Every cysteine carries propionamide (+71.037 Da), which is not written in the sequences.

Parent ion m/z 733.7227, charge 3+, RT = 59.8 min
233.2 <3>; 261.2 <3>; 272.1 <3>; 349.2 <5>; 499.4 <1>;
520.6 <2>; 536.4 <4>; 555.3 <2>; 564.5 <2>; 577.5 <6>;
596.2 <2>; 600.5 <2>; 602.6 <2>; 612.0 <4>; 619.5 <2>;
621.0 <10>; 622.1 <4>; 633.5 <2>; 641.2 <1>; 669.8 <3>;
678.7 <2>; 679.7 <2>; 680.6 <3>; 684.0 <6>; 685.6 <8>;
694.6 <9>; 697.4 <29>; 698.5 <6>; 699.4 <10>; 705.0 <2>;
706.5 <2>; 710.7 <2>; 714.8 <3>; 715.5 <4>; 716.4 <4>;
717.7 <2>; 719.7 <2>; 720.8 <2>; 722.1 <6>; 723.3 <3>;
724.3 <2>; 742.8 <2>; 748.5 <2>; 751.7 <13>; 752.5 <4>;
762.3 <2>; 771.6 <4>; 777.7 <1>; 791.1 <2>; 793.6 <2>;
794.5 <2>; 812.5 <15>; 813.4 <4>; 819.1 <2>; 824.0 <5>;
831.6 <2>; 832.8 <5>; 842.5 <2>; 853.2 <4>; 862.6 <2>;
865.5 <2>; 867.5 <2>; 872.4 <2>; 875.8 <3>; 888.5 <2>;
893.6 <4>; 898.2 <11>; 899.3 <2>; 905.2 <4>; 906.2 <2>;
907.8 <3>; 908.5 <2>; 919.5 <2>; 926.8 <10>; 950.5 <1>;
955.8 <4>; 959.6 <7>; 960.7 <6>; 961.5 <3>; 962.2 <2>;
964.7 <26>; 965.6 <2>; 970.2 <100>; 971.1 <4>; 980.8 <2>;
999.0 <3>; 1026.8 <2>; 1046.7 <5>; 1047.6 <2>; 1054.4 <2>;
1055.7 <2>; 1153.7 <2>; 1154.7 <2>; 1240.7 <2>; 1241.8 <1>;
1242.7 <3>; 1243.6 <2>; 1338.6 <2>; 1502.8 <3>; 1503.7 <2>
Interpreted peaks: 233.2 a2, 261.2 b2, 272.1 y2, 577.5 b11^2, 621.0 b12^2, 694.6 b13^2, 697.4 y6, 698.5 y6+i, 751.7 b14^2, 771.6 b7, 794.5 y7-H2O, 812.5 y7, 813.4 y7+i, 898.2 y16^2, 926.8 y17^2, 959.6 y8, 964.7 b18^2, 970.2 y18^2, 1046.7 y9, 1047.6 y9+i, 1153.7 b11, 1154.7 b11+i, 1240.7 b12, 1241.8 b12+i, 1242.7 y11-H2O, 1243.6 y11-H2O+i, 1502.8 b14, 1503.7 b14+i
Top hit: FISGPLRPADVSFDPTNIPR (99%)
Modified residues: none; Formula: C100H155N27O29; Calculated mass: 2198.1484 Da; Precursor error: -1.0 ppm; Share of listed intensity explained: 58%; Cleavages seen: 9 of 19

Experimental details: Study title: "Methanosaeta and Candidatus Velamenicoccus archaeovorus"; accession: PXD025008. Recorded for this sample: run type: fraction series; organism: Methanosaeta and Candidatus Velamenicoccus archaeovorus (enrichment culture); material: cells; medium: methanogenic medium with limonene as carbon source; fraction: gel slice 10. Proteolysis was carried out with trypsin. Fragmentation by CID; spectra measured on LTQ Orbitrap Velos. Fragment masses are of low resolution, good to about 0.5 m/z.